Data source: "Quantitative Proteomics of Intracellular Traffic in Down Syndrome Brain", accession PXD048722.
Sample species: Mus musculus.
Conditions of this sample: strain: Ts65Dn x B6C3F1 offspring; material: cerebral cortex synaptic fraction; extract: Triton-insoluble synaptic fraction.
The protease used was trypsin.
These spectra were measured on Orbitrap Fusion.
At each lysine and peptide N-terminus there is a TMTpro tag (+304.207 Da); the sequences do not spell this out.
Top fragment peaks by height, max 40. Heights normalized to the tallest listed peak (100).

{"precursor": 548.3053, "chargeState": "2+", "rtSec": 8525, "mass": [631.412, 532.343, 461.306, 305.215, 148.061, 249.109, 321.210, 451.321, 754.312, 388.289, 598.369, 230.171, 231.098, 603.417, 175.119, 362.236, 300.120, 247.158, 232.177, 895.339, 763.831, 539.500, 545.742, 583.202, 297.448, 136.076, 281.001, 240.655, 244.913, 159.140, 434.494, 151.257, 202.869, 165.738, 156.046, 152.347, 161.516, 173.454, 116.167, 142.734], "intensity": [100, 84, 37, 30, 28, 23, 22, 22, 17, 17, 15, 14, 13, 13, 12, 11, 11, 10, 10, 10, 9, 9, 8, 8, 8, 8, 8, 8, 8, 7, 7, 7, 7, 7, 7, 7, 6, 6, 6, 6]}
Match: GVAVLCTE 98%
PTMs: only the fixed ones; Elemental formula: C41[13C]7H83N9[15N]2O15S; Precursor mass error: -0.5 ppm; Share of listed intensity explained: 52%; Backbone bonds with an ion: 6 of 7; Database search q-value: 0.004; Protein: Cytoplasmic dynein 1 heavy chain 1 (Dync1h1, Q9JHU4); Location: 4637-4644; Species: Mus musculus; Neutral mass: 1094.596 Da
Fragment assignments: 148.061 = y1; 231.098 = y2-H2O; 249.109 = y2; 305.215 = whole tag; 362.236 = b1; 461.306 = b2; 532.343 = b3; 603.417 = a4; 631.412 = b4